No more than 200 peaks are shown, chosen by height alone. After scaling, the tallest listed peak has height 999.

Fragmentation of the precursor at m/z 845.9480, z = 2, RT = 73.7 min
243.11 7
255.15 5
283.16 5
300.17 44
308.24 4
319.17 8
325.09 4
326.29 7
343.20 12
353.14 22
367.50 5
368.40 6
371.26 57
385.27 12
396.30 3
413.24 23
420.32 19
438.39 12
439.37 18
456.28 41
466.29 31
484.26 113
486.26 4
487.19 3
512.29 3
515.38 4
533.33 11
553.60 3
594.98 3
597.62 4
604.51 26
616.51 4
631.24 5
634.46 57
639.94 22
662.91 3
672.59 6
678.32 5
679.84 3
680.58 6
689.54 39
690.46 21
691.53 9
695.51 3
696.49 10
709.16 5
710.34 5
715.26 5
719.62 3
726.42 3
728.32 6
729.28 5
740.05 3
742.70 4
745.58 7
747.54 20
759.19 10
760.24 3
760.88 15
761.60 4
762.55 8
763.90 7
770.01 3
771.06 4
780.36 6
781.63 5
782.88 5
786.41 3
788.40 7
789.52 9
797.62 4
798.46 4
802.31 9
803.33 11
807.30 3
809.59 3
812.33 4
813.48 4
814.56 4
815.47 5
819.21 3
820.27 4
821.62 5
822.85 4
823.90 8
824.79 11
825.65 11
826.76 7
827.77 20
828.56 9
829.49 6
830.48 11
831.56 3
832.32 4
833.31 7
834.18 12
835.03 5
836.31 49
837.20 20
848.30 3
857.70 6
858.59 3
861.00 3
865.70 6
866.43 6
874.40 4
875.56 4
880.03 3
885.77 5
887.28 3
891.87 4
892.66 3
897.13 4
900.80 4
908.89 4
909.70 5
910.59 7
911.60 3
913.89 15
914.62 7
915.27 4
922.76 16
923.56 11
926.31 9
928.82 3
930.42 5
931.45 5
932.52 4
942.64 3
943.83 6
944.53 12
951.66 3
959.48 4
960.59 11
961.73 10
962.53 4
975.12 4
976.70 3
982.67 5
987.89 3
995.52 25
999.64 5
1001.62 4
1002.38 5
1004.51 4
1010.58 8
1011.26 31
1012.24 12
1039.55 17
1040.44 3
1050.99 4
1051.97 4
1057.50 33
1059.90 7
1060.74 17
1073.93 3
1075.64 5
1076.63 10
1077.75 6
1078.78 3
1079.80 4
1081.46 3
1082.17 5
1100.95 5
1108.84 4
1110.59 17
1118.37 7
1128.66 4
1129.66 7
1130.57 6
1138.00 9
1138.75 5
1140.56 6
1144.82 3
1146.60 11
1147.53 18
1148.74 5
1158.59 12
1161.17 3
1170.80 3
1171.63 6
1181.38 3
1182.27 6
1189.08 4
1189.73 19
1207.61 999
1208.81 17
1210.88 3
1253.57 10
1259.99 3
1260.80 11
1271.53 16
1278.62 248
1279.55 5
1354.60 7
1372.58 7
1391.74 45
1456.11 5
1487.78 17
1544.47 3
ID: IGEIAPDFTITLTDGK (confident, 99%)
Modifications: none | Molecular formula: C76H123N17O26 | Theoretical neutral mass: 1689.8825 Da | Mass error: -0.6 ppm | Bond coverage: 6 of 15 | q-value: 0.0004
Marked peaks: y11 (1207.61), y12 (1278.62), b5 (484.26), y6 (634.46), y13 (1391.74), b3 (300.17), a5 (456.28), b10 (1057.50), b5-H2O (466.29), y11++ (604.51), y9 (995.52), b4 (413.24), y12++ (639.94), y7 (747.54), y12 isotope (1279.55)

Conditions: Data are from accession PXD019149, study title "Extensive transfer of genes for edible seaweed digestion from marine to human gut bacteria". The material is from Bacteroides thetaiotaomicron. Conditions of this sample: strain: 3731. Proteins were digested with trypsin. Instrument: LTQ Orbitrap Classic, CID. Fragment tolerance: 0.5 m/z.